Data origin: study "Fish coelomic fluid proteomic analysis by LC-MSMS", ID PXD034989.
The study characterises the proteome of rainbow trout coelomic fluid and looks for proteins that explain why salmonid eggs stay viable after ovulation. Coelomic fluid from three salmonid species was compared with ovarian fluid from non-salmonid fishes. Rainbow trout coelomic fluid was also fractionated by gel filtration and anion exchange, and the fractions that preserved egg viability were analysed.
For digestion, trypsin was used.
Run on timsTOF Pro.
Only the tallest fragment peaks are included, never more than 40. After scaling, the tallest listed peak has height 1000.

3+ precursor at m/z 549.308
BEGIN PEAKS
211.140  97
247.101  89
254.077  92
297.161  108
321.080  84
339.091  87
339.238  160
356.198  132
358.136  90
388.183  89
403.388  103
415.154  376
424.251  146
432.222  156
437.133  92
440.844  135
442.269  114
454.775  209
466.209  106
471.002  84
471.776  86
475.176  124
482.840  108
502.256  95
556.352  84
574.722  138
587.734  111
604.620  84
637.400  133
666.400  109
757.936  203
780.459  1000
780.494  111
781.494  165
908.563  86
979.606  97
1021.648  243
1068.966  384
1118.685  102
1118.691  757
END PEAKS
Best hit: NDQGIPLKPQLPTPK - confident
Formula: C74H124N20O22; Calculated monoisotopic mass: 1644.9199 Da; Bonds covered: 7 of 14; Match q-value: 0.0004; Precursor neutral mass: 1644.902 Da; Residues the ladder does not order: N1-Q3, P9-L11, P12-K15
Fragment assignments:
int. PLK	339.24
b(3)	358.14
b(4)	415.15
y(4)-H2O	424.25
y(4)	442.27
y(8)++	454.78
y(14)-NH3++	757.94
y(7)	780.46
y(8)	908.56
y(9)	1021.65
y(10)	1118.69